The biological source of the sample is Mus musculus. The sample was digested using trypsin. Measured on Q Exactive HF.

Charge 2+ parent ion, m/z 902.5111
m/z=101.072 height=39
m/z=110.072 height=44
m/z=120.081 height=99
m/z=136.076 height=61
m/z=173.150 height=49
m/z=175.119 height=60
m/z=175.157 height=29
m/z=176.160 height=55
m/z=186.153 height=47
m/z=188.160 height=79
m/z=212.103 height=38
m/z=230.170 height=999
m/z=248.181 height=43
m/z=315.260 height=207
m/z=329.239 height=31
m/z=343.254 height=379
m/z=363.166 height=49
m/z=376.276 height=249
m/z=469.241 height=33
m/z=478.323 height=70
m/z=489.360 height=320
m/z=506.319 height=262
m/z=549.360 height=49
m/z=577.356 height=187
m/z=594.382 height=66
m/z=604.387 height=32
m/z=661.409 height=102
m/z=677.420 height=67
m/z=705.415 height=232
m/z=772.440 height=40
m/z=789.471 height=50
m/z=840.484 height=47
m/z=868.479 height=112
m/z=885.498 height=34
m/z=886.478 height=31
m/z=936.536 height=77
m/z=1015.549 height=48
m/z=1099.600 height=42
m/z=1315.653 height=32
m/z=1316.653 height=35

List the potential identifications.
1. [TMT6plex]-LYAQYFQGDLK[TMT6plex]	99%

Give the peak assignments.
ion	m/z
imm(Q)	101.072
imm(F)	120.081
imm(Y)	136.076
whole tag	230.170
a1	315.260
b1	343.254
internal-YAQ	363.166
y1	376.276
a2	478.323
y2	489.360
b2	506.319
a3	549.360
b3	577.356
y3	604.387
y4	661.409
a4	677.420
b4	705.415
y5-NH3	772.440
y5	789.471
a5	840.484
b5	868.479
y6	936.536
b6	1015.549
y7	1099.600
b9	1315.653
b9 13C	1316.653